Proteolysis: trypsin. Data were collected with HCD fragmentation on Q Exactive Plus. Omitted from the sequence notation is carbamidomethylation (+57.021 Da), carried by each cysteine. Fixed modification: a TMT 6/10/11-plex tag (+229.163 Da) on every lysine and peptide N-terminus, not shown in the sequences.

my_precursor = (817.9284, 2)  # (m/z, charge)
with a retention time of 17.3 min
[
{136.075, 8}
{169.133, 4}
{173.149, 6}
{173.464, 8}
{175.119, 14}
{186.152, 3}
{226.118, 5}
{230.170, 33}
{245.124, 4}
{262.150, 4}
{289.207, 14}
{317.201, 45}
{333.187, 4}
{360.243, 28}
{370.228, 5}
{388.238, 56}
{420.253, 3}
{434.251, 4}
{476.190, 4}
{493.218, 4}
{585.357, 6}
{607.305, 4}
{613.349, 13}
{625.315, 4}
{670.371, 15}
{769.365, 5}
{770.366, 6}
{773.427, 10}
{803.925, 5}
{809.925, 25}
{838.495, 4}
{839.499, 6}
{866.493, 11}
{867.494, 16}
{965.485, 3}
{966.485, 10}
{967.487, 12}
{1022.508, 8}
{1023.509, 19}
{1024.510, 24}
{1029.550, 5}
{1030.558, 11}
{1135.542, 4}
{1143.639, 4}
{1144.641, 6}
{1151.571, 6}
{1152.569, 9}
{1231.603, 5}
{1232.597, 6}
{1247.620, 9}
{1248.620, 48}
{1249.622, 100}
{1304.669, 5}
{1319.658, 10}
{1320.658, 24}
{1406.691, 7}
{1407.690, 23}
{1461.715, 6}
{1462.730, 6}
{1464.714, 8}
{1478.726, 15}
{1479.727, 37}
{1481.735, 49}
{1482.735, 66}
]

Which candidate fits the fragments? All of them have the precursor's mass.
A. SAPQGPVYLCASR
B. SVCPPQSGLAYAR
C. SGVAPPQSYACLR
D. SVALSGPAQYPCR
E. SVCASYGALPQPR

Choose A, SAPQGPVYLCASR. Looking at matched b and y ions, we get 14 for A, 2 for B, 4 for C, 2 for D and 2 for E.

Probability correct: 99%
Annotation: imm Y (136.075), y1 (175.119), whole tag (230.170), y2-NH3 (245.124), y2 (262.150), a1 (289.207), b1 (317.201), y3 (333.187), a2 (360.243), b2-H2O (370.228), b2 (388.238), y4-NH3 (476.190), y4 (493.218), a4 (585.357), b4 (613.349), b5 (670.371), y6 (769.365), a7 (838.495), b7 (866.493), y8 (965.485), y9 (1022.508), b8 (1029.550), y11 (1247.620)